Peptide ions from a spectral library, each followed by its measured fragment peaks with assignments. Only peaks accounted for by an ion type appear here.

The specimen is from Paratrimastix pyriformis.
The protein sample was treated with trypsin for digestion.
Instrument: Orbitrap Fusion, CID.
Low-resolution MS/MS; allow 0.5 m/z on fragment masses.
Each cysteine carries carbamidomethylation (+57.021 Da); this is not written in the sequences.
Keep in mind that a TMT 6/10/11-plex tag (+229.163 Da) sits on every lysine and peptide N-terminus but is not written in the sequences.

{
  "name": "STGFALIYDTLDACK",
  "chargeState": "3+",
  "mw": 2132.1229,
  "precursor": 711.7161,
  "Mz": [376.38, 377.32, 460.48, 536.36, 537.35, 542.10, 607.40, 641.09, 649.76, 722.37, 723.41, 764.22, 799.76, 806.55, 835.43, 870.68, 919.54],
  "i": [51, 11, 30, 100, 18, 16, 43, 34, 34, 78, 23, 26, 96, 29, 12, 24, 41],
  "ion": ["y1+", "y1+ iso1", "b7++", "y2+", "y2+ iso1", "b8++", "y3+", "b10-H2O++", "b10++", "y4+", "y4+ iso1", "b12++", "b13++", "b6+", "y5+", "b14-H2O++", "b7+ or y6-NH3+"]
}
Reliability: very high